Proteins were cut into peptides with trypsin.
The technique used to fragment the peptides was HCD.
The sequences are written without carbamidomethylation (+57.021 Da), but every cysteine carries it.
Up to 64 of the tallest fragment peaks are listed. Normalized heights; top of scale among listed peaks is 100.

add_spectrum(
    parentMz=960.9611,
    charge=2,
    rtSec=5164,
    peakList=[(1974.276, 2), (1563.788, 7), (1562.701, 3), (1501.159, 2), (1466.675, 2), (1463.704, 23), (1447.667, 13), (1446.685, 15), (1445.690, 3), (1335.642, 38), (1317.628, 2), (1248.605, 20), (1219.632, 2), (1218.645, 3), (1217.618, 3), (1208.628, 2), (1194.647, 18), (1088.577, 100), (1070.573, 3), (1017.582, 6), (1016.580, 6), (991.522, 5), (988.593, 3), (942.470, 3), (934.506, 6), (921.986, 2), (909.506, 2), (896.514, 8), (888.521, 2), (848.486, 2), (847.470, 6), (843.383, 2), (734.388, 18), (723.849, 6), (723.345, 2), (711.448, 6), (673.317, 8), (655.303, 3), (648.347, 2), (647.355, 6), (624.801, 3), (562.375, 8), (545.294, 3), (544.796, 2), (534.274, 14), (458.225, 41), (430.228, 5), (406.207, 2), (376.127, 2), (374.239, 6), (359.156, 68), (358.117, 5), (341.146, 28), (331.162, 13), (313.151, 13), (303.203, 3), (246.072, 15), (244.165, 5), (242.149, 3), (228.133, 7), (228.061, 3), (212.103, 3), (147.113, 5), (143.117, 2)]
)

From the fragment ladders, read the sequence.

A neutral mass of 1919.908 Da follows from the precursor at m/z 960.9611 with charge 2+.

Starting from water plus a proton (19.018), the y series reads from the C-terminus:
y1 147.113: +128.095 = K
y(n) 303.203: +156.090 = possibly R, or G + V
y(n) 374.239: +71.036 = A
y(n) 534.274: +160.035 = C(+57.02)
y(n) 647.355: +113.081 = L/I
y(n) 734.388: +87.033 = S
y(n) 847.470: +113.082 = L/I
y(n) 934.506: +87.036 = S
y(n) 991.522: +57.016 = G
y(n) 1088.577: +97.055 = P
y(n) 1248.605: +160.028 = C(+57.02)
y(n) 1335.642: +87.037 = S
y(n) 1463.704: +128.062 = Q
Last y ion to whole peptide (MH+): 457.21 = a gap of unknown composition

The b-ion series, read from the N-terminus, with a start of 1.007 (one proton):
b2 246.072: +245.065 = possibly M + N
b3 359.156: +113.084 = L/I
b4 458.225: +99.069 = V
b6 673.317: +215.092 = possibly N + T, or Q + S

The steps fix <245.065>LVQSCPGSLSLCA<156.090>K, where a mass stands for residues that they leave open. L = Leu or Ile.

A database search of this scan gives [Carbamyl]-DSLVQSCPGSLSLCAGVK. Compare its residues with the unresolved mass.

The gap of 245.065 is [Carbamyl]-DS, calculated 245.065.
The gap of 156.090 is GV, calculated 156.090.
Whole peptide: calculated 1919.908 Da, measured 1919.908.

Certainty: 0.99
Assigned peaks:
ion	m/z
y1	147.113
b2-H2O	228.061
VQ internal	228.133
b2	246.072
y3	303.203
a3	331.162
b3-H2O	341.146
QSC-H2O internal	358.117
b3	359.156
y4	374.239
QSC internal	376.127
a4	430.228
b4	458.225
y5	534.274
y11^2	544.796
y12^2	624.801
y6	647.355
b6-H2O	655.303
b6	673.317
y14-H2O^2	723.345
y14-NH3^2	723.849
y7	734.388
y8	847.470
y9	934.506
y10	991.522
y11-H2O	1070.573
y11	1088.577
y12	1248.605
y13-H2O	1317.628
y13	1335.642
y14-H2O	1445.690
y14-NH3	1446.685
y14	1463.704